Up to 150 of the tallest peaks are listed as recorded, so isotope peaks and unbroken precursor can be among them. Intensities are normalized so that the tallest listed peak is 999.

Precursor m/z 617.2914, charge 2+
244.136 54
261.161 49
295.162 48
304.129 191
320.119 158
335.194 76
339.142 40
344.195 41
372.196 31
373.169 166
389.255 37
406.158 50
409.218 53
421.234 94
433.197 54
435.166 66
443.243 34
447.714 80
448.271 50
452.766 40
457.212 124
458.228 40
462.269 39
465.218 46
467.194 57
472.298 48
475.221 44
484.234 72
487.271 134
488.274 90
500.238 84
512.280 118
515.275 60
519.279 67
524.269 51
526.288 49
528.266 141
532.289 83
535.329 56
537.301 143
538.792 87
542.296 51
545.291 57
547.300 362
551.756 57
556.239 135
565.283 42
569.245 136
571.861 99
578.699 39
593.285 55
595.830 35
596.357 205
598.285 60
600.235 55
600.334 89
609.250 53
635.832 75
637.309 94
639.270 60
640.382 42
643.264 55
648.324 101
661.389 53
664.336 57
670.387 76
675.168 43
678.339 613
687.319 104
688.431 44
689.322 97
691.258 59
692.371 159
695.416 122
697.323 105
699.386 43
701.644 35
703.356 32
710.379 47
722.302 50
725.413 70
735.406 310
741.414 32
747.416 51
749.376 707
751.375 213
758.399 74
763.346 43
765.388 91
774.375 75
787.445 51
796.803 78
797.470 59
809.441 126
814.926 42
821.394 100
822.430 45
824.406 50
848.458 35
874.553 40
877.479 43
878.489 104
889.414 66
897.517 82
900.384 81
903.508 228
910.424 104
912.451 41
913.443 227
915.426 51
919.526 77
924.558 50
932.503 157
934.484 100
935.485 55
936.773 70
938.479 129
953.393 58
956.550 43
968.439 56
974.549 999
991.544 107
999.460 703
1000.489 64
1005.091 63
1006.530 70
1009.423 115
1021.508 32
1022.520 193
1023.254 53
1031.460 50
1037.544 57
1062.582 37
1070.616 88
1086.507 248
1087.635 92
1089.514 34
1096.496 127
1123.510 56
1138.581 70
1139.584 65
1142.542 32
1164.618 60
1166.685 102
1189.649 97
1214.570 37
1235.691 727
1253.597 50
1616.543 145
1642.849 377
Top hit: FSSYAMSWVR
Chance of being right: 99%
Mods: none; Elemental formula: C57H80N14O15S; Calculated monoisotopic mass: 1232.5648 Da; Precursor mass error: +2.8 ppm; Explained intensity: 21%; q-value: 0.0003; Taxon: Homo sapiens; Precursor neutral mass: 1232.568 Da; Order taken from the database: S7-R10
Annotated peaks: 304.13 b3-H2O; 443.24 y3-NH3; 447.71 y7-H2O++; 467.19 b4-H2O; 500.24 y8++; 547.30 y4; 556.24 b5; 678.34 y5; 749.38 y6; 912.45 y7; 999.46 y8; 1086.51 y9

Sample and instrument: This one is from Homo sapiens. Digest: trypsin. Spectra from maXis.